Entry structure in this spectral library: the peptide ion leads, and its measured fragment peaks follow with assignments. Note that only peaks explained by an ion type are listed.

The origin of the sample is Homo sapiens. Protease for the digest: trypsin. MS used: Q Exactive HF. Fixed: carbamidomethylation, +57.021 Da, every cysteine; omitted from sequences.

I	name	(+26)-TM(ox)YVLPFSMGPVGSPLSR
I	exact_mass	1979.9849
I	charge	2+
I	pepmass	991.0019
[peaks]
(136.076 18) Imm-Y;
(235.145 7) int YV-CO;
(257.095 53) b2-H2O;
(263.138 6) int YV;
(275.106 10) b2;
(420.158 78) b3-H2O;
(438.168 9) b3;
(472.284 6) y4;
(519.228 31) b4-H2O;
(537.238 7) b4;
(666.335 4) y13++;
(812.456 7) y8;
(869.477 25) y9;
(1000.535 6) y10;
(1087.546 7) y11;
(1331.677 100) y13
Estimated confidence: 85%